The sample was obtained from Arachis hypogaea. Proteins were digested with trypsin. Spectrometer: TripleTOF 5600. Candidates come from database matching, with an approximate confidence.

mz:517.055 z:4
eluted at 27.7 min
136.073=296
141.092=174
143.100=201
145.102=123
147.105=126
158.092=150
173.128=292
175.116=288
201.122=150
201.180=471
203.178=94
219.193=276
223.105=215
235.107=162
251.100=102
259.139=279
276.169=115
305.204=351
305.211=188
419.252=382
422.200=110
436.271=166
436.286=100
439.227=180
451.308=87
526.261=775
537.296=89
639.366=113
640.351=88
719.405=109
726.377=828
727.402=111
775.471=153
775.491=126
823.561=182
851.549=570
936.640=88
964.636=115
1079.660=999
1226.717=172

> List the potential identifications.
(+304.21)-NK(+304.21)IDFLSLSYTR
Posterior probability: 99%

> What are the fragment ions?
175.116 y1+, 276.169 y2+, 439.227 y3+, 526.261 y4+, 726.377 y6+, 419.252 b1+, 851.549 b2+, 964.636 b3+, 1079.660 b4+, 1226.717 b5+, 158.092 y1-NH3+, 259.139 y2-NH3+, 422.200 y3-NH3+, 823.561 a2+, 936.640 a3+, 173.128 int(LS-CO), 201.122 int(LS), 223.105 int(SY-CO), 251.100 int(SY), 136.073 imm(Y), 305.211 intact tag

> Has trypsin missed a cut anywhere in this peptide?
The chain stayed uncut after K2, which makes 1.

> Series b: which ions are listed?
b1, b2, b3, b4 and b5.

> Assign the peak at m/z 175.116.
Ion y1+ is the peak at m/z 175.116: the last residue (R), charge 1+.

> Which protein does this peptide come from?
Pyruvate kinase (Ahy_A02g005572, A0A445E7K7), residues 282 to 293; the same sequence is also encoded elsewhere (other genes: 3).